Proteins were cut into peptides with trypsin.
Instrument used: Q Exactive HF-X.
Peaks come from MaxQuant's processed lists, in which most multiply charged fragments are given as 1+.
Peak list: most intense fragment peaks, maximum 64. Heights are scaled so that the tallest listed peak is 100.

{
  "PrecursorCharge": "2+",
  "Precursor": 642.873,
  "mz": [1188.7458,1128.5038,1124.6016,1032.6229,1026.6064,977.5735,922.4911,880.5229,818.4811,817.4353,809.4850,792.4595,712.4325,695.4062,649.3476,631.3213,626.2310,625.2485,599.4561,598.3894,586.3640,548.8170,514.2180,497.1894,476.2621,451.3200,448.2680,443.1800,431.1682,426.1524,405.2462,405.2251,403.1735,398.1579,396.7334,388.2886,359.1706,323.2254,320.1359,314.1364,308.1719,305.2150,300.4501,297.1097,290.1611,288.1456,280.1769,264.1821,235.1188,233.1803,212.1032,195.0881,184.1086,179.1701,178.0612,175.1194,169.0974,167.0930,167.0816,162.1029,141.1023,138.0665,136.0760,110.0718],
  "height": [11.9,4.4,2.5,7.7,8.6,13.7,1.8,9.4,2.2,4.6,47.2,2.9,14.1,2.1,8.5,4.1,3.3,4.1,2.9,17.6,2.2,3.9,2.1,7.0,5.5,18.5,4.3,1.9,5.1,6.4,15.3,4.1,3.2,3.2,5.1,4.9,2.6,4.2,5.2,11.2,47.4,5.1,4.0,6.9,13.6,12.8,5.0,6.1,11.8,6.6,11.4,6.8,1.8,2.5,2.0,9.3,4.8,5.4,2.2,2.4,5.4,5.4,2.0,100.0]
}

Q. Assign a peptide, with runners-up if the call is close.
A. IGHPAPNFK(+304.21) (confidence 99%)

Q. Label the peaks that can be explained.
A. 451.3200 y1 | 598.3894 y2 | 712.4325 y3 | 809.4850 y4 | 405.2462 y4++ | 880.5229 y5 | 977.5735 y6 | 308.1719 b3 | 405.2251 b4 | 476.2621 b5 | 695.4062 y3-NH3 | 792.4595 y4-NH3 | 396.7334 y4-NH3++ | 290.1611 b3-H2O | 280.1769 a3 | 448.2680 a5 | 141.1023 internal PA-CO | 167.0930 internal GH-CO | 169.0974 internal PA | 184.1086 internal PN-CO | 195.0881 internal GH | 212.1032 internal PN | 235.1188 internal HP | 359.1706 internal PNF | 110.0718 imm(H) | 305.2150 whole tag

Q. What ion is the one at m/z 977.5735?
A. That peak, m/z 977.5735, is y6: the last 6 residues (PAPNFK), charge 1+.